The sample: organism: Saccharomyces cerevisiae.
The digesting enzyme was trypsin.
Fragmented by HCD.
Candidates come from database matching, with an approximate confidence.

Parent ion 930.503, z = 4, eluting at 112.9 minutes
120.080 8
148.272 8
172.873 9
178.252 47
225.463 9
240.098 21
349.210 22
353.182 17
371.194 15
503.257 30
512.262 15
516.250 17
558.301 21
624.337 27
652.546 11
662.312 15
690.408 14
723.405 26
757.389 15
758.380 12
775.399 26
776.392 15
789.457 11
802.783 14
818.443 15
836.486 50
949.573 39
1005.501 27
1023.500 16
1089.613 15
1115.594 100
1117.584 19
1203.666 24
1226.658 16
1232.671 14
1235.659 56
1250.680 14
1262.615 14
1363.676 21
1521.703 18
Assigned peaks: [(349.210, "y3 +TTK"), (690.408, "y6 +LEV"), (789.457, "y7 +V"), (1115.594, "y10 +PND"), (558.301, "y10++"), (1262.615, "y11 +M(+15.99)"), (1363.676, "y12 +T"), (1235.659, "y23++"), (371.194, "b3 +EQI"), (662.312, "b5 +YQ"), (775.399, "b6 +I"), (1023.500, "b8 +FT"), (1203.666, "y23-CH4SO++"), (1226.658, "y23-H2O++"), (240.098, "b2-H2O"), (353.182, "b3-H2O"), (516.250, "b4-H2O"), (757.389, "b6-H2O"), (758.380, "b6-NH3"), (1005.501, "b8-H2O"), (1232.671, "b10-NH3"), (624.337, "internal-PPTTQV"), (120.080, "Imm-F")]
Proposed peptides:
1. EQIYQIFTLLPPTTQVVLLSATM(+15.99)PNDVLEVTTK	0.90
PTMs: oxidation on M23
Monoisotopic mass: 3717.9791 Da
Order taken from the database: E1-I3, Y4-Q5, F7-T8, P11-A21, P24-D26, L28-V30, T31-K33